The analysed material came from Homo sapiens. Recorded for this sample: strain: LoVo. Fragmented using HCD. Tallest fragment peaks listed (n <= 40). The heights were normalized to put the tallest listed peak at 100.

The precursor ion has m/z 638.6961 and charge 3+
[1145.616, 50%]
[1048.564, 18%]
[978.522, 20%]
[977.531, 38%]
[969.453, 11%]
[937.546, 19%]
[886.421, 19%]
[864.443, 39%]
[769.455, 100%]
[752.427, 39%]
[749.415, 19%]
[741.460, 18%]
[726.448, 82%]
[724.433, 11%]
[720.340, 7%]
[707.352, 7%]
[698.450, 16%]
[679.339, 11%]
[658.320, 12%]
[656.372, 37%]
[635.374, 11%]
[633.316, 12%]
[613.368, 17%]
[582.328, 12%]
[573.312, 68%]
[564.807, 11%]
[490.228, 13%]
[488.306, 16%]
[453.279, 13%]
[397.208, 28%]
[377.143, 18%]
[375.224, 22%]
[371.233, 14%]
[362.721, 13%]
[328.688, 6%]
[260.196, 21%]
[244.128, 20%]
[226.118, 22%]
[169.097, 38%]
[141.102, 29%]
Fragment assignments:
PA-28 internal: 141.102
PA internal: 169.097
DK internal: 244.128
y2: 260.196
b6^2: 328.688
y3: 375.224
DNF internal: 377.143
EGIP internal: 397.208
b4-17: 453.279
y4: 488.306
LDNF internal: 490.228
y10^2: 573.312
b5-17: 582.328
y5: 635.374
b6: 656.372
PALDNF internal: 658.320
a7: 741.460
y6: 749.415
b7-17: 752.427
b7: 769.455
y7: 864.443
b9: 937.546
y8: 977.531
y9: 1048.564
y10: 1145.616
Possible sequences:
1. [+43.0058]-KGLKEGIPALDNFLDKL	0.99
PTMs: carbamylation on the N-terminus
Formula: C87H144N22O26
Mass error: +2.2 ppm
Intensity explained: 72%
Bonds covered: 10 of 16
From protein: Elongation factor 2 (EEF2, P13639)
Protein's organism: Homo sapiens
Neutral mass: 1913.066 Da